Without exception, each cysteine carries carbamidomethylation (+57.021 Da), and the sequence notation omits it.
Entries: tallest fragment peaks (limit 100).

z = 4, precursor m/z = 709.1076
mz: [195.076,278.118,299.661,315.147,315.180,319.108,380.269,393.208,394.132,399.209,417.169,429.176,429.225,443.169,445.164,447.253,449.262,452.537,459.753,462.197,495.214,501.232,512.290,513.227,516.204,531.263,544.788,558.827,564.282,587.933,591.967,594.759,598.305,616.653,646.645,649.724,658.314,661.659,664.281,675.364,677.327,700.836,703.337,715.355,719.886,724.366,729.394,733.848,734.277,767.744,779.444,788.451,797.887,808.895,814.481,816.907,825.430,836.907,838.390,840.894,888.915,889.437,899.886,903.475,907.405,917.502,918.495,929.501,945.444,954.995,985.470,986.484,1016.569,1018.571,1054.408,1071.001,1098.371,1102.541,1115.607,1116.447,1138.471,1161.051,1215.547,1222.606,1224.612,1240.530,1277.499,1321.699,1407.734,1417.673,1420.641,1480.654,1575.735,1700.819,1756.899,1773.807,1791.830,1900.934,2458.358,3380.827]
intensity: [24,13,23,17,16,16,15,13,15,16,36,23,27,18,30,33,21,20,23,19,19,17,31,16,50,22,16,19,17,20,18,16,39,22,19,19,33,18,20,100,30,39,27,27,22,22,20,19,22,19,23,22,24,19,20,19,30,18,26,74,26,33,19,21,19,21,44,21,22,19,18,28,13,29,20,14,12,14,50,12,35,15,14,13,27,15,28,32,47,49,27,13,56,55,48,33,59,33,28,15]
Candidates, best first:
1. KWPWQVSLQSQNEHVCGGSLISHR [very likely, 90%]
PTMs: only the fixed ones
Elemental formula: C124H189N39O36S
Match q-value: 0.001
Taxon: Mus musculus
Interpreted peaks: 299.661 is b4++, 315.180 is b2, 399.209 is y3, 512.290 is y4, 598.305 is b4, 616.653 is b15+++, 703.337 is y19+++, 797.887 is b13-NH3++, 825.430 is b6, 840.894 is y15++, 986.484 is y9, 1222.606 is y11, 1575.735 is y14-H2O, 1791.830 is y16-NH3

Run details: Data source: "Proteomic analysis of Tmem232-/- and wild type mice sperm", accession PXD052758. The sample was sourced from Mus musculus. Sample conditions: material: sperm from caudal epididymis; time: 8 weeks old; multiplexed genotypes: Tmem232 knockout and wild type. The digest was prepared with trypsin. Mass spectrometer used: timsTOF Pro. Fragments with a clear isotope pattern were recalculated as singly charged ions.